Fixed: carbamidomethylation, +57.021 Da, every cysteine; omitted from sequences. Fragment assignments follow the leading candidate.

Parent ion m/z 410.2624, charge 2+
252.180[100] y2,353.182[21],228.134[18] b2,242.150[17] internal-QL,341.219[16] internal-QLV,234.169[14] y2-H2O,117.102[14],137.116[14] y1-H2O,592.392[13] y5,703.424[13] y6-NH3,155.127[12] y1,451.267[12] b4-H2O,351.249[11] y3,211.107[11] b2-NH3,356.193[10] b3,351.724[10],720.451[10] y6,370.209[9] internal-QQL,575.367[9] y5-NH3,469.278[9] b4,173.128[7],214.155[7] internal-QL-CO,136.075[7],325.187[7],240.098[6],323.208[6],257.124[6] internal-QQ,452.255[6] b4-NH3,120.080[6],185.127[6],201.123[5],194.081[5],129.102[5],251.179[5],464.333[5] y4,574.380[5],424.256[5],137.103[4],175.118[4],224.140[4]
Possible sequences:
* VQQLVPK[Label:13C(6)15N(2)] (prob. 99%)
PTMs: a heavy SILAC label on K7
Chemical formula: C31[13C]6H66N8[15N]2O10
Monoisotopic mass: 818.5105 Da
Explained intensity: 71%
Bonds covered: 6 of 6
Source protein: Alpha-actinin-4 (ACTN4, O43707)

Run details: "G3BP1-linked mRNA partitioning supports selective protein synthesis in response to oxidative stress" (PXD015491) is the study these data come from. Source organism: Homo sapiens. Sample conditions: strain: PC-3; material: cells; extract: streptavidin pull-down of APEX-biotinylated proteins; silac mix: light empty-vector APEX control and heavy APEX-G3BP1. Proteolysis was carried out with trypsin. Spectra were acquired by HCD fragmentation; the instrument was Orbitrap Fusion Lumos.